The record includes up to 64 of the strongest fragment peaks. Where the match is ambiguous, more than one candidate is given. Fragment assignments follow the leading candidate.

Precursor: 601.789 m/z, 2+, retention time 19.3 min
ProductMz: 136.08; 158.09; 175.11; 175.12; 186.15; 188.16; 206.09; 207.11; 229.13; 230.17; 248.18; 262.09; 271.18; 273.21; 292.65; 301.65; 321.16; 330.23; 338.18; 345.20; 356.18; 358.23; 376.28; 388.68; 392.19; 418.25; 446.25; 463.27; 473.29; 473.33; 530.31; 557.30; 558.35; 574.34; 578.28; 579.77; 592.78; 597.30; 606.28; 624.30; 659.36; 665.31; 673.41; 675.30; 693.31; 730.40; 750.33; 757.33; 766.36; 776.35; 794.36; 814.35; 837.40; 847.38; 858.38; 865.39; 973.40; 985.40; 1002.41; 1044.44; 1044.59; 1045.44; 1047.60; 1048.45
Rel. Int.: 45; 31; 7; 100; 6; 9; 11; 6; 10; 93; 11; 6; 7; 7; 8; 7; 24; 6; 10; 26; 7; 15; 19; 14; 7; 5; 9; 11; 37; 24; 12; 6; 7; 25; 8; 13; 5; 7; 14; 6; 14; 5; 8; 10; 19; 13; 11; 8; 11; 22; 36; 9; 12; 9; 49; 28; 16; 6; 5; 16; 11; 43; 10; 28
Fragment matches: immonium Y = 136.08, y1-NH3 = 158.09, y1 = 175.12, intact tag = 230.17, internal-TC(cam) = 262.09, y2-NH3 = 321.16, y2 = 338.18, b1 = 345.20, y3-NH3 = 392.19, a2 = 418.25, b2 = 446.25, a3 = 578.28, precursor-H2O^2+ = 592.78, y5 = 597.30, b3 = 606.28, a4 = 665.31, b4-H2O = 675.30, b4 = 693.31, y6 = 757.33, a5 = 766.36, b5-H2O = 776.35, b5 = 794.36, a6 = 837.40, b6-H2O = 847.38, y7 = 858.38, b6 = 865.39
Best candidate: (tmt)-DTC(cam)STAYR (confident)
Modified residues: a TMT 6/10/11-plex tag on the N-terminus and carbamidomethylation on C3; Molecular formula: C46[13C]4H80N13[15N]O18S; Explained intensity: 55%; Bonds covered: 7 of 7; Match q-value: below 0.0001; Order not shown by the fragments: none

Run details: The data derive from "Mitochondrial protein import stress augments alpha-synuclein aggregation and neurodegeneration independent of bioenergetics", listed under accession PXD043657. Sample origin: Mus musculus. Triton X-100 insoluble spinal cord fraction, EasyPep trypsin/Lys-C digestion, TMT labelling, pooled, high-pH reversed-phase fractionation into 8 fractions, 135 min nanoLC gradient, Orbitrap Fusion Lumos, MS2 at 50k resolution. The sample: material: spinal cord, Triton X-100 insoluble fraction; extract: 0.5% Triton X-100 insoluble fraction. Digestion: trypsin. The instrument in this experiment was Orbitrap Fusion Lumos.